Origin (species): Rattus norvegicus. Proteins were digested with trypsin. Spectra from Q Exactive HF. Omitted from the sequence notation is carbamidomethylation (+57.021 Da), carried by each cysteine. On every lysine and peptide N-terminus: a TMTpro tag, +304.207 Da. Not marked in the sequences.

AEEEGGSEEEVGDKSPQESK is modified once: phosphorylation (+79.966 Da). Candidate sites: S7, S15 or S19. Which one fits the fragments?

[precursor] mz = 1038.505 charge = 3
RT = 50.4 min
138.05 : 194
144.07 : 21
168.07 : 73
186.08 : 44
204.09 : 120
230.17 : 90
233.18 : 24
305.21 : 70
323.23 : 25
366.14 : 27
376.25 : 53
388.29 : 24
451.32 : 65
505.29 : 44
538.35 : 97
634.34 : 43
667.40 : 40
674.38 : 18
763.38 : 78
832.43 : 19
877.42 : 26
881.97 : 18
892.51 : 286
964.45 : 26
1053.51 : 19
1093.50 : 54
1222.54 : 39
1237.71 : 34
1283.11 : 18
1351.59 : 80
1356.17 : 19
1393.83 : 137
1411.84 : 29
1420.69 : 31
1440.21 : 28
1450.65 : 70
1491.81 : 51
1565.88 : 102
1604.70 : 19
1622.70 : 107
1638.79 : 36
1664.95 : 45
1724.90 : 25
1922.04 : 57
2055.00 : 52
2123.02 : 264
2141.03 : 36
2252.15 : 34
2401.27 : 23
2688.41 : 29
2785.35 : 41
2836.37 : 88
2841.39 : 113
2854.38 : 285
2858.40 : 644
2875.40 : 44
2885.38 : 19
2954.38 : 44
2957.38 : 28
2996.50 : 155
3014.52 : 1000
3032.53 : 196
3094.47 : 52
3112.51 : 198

The modification must be on S15, not on S19, to fit y2 at 538.35, y3 at 667.40 and y5 at 892.51. Localization to S15 is in line with b10 at 1351.59, b11 at 1450.65 and b13 at 1622.70; localization to S7 is not. The site is S15: AEEEGGSEEEVGDKS[+79.9663]PQESK.

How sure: 99%
Fragment assignments:
- 305.21: tag ion
- 376.25: b1
- 451.32: y1
- 505.29: b2
- 538.35: y2
- 634.34: b3
- 667.40: y3
- 763.38: b4
- 832.43: y9++
- 877.42: b6
- 881.97: y10++
- 892.51: y5
- 964.45: b7
- 1093.50: b8
- 1222.54: b9
- 1283.11: b19-H3PO4++
- 1351.59: b10
- 1393.83: y7-H3PO4
- 1450.65: b11
- 1491.81: y7
- 1565.88: y9-H3PO4
- 1604.70: b13-H2O
- 1622.70: b13
- 1664.95: y10-H3PO4
- 2055.00: b14